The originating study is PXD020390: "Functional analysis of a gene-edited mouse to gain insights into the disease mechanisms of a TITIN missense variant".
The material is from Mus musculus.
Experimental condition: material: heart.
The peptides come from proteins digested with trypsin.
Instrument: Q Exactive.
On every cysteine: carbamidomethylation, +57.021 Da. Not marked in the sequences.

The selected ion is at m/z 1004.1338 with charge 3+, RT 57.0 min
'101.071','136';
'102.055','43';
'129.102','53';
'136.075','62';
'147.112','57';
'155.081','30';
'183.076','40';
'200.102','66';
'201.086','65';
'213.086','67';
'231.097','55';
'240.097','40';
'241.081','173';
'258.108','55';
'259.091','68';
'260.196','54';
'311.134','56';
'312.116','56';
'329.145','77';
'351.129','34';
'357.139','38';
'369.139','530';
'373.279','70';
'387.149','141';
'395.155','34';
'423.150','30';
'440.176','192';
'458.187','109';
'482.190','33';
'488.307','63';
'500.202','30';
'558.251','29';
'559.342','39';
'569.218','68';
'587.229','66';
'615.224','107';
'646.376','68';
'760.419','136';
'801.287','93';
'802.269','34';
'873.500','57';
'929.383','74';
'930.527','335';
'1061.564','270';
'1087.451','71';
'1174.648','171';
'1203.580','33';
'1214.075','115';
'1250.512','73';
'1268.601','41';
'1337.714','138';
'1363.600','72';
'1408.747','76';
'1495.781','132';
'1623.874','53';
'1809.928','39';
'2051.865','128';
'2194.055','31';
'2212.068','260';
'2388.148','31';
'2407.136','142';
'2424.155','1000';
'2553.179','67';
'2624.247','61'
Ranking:
- EEQAEPDGTEDADKSAYLMGLNSADLLK (confident, 99%)
Mods: none
Molecular formula: C126H200N32O51S
Mass error: +1.2 ppm
Bonds covered: 21 of 27
Source protein: Myosin-6 (Myh6, Q02566)
Residues: 371-398
Order taken from the database: P6-D7, G8-D11, A12-D13
Assigned peaks: 2424.155 y23 | 369.139 b3-H2O | 930.527 y9 | 1061.564 y10 | 2212.068 y21 | 440.176 b4-H2O | 241.081 b2-H2O | 1174.648 y11 | 2407.136 y23-NH3 | 387.149 b3 | 1337.714 y12 | 101.071 Q immonium | 760.419 y7 | 1495.781 y14 | 458.187 b4 | 615.224 internal-PDGTED | 329.145 internal-EQA | 1408.747 y13 | 373.279 y3 | 259.091 b2 | 569.218 b5-H2O | 646.376 y6 | 2553.179 y24 | 213.086 internal-PD | 200.102 internal-QA | 587.229 b5 | 201.086 internal-AE | 488.307 y4 | 136.075 Y immonium | 2624.247 y25 | 873.500 y8 | 147.112 y1 | 311.134 internal-EQA-H2O | 231.097 a2 | 258.108 internal-EQ | 260.196 y2 | 129.102 y1-H2O | 1623.874 y15 | 102.055 a1 | 240.097 internal-EQ-H2O | 183.076 internal-AE-H2O | 1809.928 y17 | 559.342 y5 | 1203.580 y23-H2O++ | 2194.055 y21-H2O